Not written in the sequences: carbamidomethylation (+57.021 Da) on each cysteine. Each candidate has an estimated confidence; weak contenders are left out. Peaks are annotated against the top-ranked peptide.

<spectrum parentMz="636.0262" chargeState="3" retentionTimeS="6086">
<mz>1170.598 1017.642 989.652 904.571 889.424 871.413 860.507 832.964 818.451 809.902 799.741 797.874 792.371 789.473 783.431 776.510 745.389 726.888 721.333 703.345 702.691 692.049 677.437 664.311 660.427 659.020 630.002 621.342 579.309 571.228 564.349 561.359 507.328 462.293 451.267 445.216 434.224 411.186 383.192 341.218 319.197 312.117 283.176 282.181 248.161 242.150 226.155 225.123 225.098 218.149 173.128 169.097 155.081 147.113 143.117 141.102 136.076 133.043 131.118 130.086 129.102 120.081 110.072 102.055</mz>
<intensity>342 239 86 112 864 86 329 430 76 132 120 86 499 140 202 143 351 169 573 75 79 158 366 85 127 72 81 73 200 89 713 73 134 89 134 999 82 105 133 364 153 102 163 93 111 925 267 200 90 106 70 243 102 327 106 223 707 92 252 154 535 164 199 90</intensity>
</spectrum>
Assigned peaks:
- y1 +K, 147.113
- y2 +A, 218.149
- y3 +T, 319.197
- y4 +D, 434.224
- y6 +TE, 664.311
- y7 +G, 721.333
- y8 +A, 792.371
- y9 +P, 889.424
- y9(2+), 445.216
- y12 +PAL, 1170.598
- y15(2+) +GPK, 726.888
- y16(2+) +L, 783.431
- y17(2+) +V, 832.964
- b2 +LQ, 242.150
- b3 +V, 341.218
- b10, 1017.642
- y1-H2O, 129.102
- y1-NH3, 130.086
- y9-H2O, 871.413
- b2-NH3, 225.123
- a10, 989.652
- int PA-CO, 141.102
- int GP, 155.081
- int PA, 169.097
- int PK, 226.155
- int PAL, 282.181
- int GPK, 283.176
- int PKPAL, 507.328
- Imm-E, 102.055
Top hit: LQVLGPKPALPAGTEDTAK
Confidence in the match: confident
Other contenders: none close
Chemical formula: C85H144N22O27 | Calculated mass: 1905.0571 Da | Precursor mass error: -0.2 ppm | Backbone bonds with an ion: 12 of 18 | Specificity: one end was not made by the enzyme

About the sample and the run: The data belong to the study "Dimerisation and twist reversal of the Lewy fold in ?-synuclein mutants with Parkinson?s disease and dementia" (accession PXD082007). The analysed material came from Homo sapiens. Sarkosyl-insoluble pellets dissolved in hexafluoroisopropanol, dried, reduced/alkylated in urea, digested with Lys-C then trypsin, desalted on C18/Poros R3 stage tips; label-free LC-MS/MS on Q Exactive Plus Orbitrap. Sample details: material: brain; extract: sarkosyl-insoluble fraction; clinical group: Parkinson's disease; method: label-free LC-MS/MS, Q Exactive Plus. The digest was prepared with trypsin. Tandem mass spectra were obtained by HCD.